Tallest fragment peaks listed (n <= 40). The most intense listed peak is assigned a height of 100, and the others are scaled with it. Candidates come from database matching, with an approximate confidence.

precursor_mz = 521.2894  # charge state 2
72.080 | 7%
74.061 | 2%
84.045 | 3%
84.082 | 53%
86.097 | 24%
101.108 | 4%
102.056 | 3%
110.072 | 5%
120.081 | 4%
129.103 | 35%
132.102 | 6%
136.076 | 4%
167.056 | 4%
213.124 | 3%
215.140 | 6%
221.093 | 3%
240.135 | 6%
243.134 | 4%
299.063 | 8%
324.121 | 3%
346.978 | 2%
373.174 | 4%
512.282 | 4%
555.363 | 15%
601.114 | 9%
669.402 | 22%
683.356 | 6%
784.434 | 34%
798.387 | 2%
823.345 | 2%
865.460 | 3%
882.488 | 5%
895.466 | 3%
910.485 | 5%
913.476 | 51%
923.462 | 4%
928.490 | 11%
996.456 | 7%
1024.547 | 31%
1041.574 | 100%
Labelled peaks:
132.10: y(1)+ +L
555.36: y(5)+
669.40: y(6)+ +N
784.43: y(7)+ +D
913.48: y(8)+ +E
373.17: b(3)+ +KED
910.49: b(8)+
895.47: y(8)-H2O+
240.14: b(2)-H2O+
101.11: a(1)+
882.49: a(8)+
512.28: precursor-H2O++
1041.57: precursor+
84.05: Imm-E-H2O
84.08: Imm-K-NH3
86.10: Imm-L/I
102.06: Imm-E
Assignment: KEDNPRGLL
Reliability: very high
Modified residues: none
Precursor mass error: +2.7 ppm
Intensity explained: 67%
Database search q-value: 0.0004
Protein: KRR1 small subunit processome component homolog (KRR1, Q13601)
Residues: 47-55
Observed mass: 1040.564 Da

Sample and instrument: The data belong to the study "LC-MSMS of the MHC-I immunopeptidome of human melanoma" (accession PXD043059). Derived from Homo sapiens. Sample details: extract: MHC class I immunoprecipitated peptides. The spectra come from peptides that were not subjected to protease digestion. Data were collected on orbitrap.